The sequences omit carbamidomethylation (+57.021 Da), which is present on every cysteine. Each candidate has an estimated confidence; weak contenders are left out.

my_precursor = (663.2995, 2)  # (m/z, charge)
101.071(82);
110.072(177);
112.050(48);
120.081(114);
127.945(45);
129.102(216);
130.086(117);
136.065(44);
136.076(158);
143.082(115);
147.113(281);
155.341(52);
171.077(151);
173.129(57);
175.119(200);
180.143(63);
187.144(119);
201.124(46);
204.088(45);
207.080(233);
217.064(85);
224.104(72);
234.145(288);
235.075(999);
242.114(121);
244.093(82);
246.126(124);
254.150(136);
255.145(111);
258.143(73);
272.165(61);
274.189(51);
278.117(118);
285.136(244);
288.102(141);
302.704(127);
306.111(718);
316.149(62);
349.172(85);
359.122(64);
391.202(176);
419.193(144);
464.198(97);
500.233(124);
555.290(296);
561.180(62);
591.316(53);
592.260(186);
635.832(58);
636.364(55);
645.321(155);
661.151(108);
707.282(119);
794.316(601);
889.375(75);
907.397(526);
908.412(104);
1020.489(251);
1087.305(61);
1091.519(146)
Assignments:
* 101.07 = immonium Q
* 129.10 = y1-H2O+
* 130.09 = y1-NH3+
* 147.11 = y1+
* 171.08 = b2-CH4SO+
* 173.13 = LS-CO internal
* 201.12 = LS internal
* 207.08 = a2+
* 217.06 = b2-H2O+
* 234.15 = y2+
* 235.08 = b2+
* 242.11 = b3-CH4SO+
* 244.09 = DQ internal
* 278.12 = a3+
* 288.10 = b3-H2O+
* 306.11 = b3+
* 316.15 = LSD internal
* 349.17 = y3+
* 359.12 = DQD internal
* 391.20 = a4+
* 419.19 = b4+
* 464.20 = y4+
* 592.26 = y5+
* 707.28 = y6+
* 794.32 = y7+
* 907.40 = y8+
* 1020.49 = y9+
* 1091.52 = y10+
Proposed peptide: M(ox)SAILSDQDDSK 99%
Modified residues: oxidation on M1
Formula: C52H88N14O24S
Monoisotopic mass: 1324.5817 Da
Share of listed intensity explained: 65%
Cleavages seen: 10 of 11
Protein match: Putative neurobeachin homolog (sel-2, Q19317)
Location: 1590-1601
Organism: Caenorhabditis elegans
Observed mass: 1324.584 Da
Order not fixed by the main ion series: M1-S2

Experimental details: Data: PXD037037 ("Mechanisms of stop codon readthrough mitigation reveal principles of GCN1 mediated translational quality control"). Species listed for the study: Caenorhabditis elegans and Homo sapiens. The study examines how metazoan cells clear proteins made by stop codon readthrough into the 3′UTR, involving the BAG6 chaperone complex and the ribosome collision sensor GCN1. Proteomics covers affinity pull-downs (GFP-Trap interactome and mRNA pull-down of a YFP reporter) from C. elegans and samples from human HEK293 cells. Digested with trypsin. Fragmentation by HCD; spectra measured on Q Exactive HF.